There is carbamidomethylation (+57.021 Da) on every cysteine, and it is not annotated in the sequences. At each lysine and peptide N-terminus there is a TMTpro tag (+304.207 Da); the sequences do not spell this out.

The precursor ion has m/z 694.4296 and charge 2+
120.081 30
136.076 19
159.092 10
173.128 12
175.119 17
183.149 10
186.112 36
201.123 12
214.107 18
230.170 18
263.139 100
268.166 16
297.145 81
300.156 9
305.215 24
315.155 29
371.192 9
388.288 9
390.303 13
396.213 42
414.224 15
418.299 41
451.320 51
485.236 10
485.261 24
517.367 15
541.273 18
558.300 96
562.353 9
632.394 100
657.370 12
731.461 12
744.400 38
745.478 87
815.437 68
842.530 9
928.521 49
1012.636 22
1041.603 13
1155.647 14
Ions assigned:
263.139 y2 +PF
418.299 b1 +L
517.367 b2 +V
632.394 b3 +D
745.478 b4 +L
842.530 b5 +P
1012.636 b7 +LG
390.303 a1
268.166 int PLG
120.081 immonium F
305.215 intact tag
Peptide candidates:
  LVDLPLGLPF (very high)
Modifications: only the fixed ones; Theoretical neutral mass: 1386.8447 Da; Mass error: -0.1 ppm; Bonds covered: 7 of 9; Taxon: Mus musculus; Precursor neutral mass: 1386.845 Da; Stretches of unproven order: L6-G7, P9-F10

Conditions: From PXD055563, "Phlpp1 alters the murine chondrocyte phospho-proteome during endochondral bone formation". Organism of origin: Mus musculus. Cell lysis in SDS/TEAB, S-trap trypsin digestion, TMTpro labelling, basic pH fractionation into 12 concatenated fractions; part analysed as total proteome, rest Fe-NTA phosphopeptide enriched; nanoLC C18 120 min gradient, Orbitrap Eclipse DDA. Sample details: material: chondrocytes; extract: total protein (unenriched); fraction: 07. Proteins were digested with trypsin.